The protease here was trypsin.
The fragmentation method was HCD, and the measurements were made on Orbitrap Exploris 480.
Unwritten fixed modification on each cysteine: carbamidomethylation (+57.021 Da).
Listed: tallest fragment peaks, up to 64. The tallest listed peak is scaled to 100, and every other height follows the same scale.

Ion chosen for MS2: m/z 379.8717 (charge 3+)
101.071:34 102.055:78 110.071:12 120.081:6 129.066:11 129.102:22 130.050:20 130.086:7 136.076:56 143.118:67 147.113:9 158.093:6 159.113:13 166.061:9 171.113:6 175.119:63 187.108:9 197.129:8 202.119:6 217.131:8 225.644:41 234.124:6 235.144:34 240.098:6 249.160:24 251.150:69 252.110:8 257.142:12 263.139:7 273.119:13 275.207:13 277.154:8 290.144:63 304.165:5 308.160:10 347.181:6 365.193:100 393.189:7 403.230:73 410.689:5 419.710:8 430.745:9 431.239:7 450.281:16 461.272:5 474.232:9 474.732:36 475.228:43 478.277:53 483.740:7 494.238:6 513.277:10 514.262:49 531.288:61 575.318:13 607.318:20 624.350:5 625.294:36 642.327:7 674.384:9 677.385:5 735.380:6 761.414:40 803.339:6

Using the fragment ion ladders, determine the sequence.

Given a precursor m/z of 379.8717 and a charge of 3+, the neutral mass equals 1136.593 Da.

We read the y series from the C-terminus, starting from water plus a proton (19.018):
y1 175.119: +156.101 = R
y2 290.144: +115.025 = D
y3 403.230: +113.086 = L/I
y4 531.288: +128.058 = Q
Delta (MH+ - last y): 606.31 = a gap (residues unknown)

b series, N-terminal residue first, counted from a proton (1.007):
b2 251.150: +250.143 = a gap that may be H + L/I (this step gives no order)
b3 365.193: +114.043 = N
b4 478.277: +113.084 = L/I
b5 607.318: +129.041 = E
b6 735.380: +128.062 = Q
End of the b ladder to MH+ - H2O: 384.21 = a gap (residues unknown)

These singly charged ions give only part of the sequence: (250.143 Da)NLEQLDR. Read L as L or I.

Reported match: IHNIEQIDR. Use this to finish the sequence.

250.143 = IH (calculated 250.143)
Whole peptide: calculated 1136.594 Da, measured 1136.593.

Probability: 0.99
Identified fragments: 365.19 is b3 | 102.06 is immonium E | 403.23 is y3 | 251.15 is b2 | 175.12 is y1 | 290.14 is y2 | 531.29 is y4 | 478.28 is b4 | 514.26 is y4-NH3 | 101.07 is immonium Q | 607.32 is b5 | 450.28 is a4 | 273.12 is y2-NH3 | 110.07 is immonium H | 257.14 is y4-H2O++ | 513.28 is y4-H2O | 252.11 is HN internal | 494.24 is HNIE internal | 158.09 is y1-NH3 | 202.12 is y3++ | 735.38 is b6 | 347.18 is b3-H2O | 304.17 is b5++